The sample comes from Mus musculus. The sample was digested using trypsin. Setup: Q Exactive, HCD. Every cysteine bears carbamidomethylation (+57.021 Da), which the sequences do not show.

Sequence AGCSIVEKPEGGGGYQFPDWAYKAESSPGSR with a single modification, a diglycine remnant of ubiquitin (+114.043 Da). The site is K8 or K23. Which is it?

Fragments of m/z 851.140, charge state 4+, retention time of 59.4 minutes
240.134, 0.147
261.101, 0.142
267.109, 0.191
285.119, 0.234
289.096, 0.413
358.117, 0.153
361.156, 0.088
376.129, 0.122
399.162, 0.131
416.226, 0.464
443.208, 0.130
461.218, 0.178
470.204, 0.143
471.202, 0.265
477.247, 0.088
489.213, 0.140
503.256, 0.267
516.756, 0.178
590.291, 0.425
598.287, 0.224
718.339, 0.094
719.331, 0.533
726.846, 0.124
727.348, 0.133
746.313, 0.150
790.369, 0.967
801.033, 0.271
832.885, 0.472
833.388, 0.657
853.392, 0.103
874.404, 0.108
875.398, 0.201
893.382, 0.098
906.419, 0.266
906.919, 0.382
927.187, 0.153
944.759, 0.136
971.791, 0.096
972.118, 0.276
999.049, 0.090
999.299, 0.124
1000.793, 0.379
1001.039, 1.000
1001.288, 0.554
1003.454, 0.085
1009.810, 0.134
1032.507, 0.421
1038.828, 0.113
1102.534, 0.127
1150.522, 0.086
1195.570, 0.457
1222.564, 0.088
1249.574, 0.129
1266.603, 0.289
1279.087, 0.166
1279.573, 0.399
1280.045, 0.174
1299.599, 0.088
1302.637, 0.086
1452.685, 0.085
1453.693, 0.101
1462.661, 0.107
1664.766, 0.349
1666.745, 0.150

The answer is K23, corresponding to AGCSIVEKPEGGGGYQFPDWAYK[GG]AESSPGSR. With the modification on K23 there is a fit to y14(2+) at 832.885, y9 at 1032.507 and y10 at 1195.570; with it on K8 there is not.

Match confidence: 0.99
Matched peaks: 261.101 a3, 289.096 b3, 358.117 b4-H2O, 361.156 internal CSI, 376.129 b4, 416.226 y4, 461.218 a5, 470.204 internal PDWA, 471.202 b5-H2O, 477.247 internal AYK[GG], 489.213 b5, 503.256 y5, 516.756 y9(2+), 590.291 y6, 598.287 y10(2+), 718.339 y12-NH3(2+), 719.331 y7, 726.846 y12(2+), 727.348 y12(2+) 13C, 790.369 y8, 832.885 y14(2+), 833.388 y30(4+), 875.398 internal PDWAYK[GG], 906.419 y15(2+), 906.919 y15(2+) 13C, 971.791 y26(3+), 972.118 y26(3+) 13C, 1032.507 y9, 1195.570 y10, 1249.574 y11-NH3, 1266.603 y11, 1299.599 b14, 1452.685 y12, 1453.693 y12 13C, 1462.661 b15, 1664.766 y14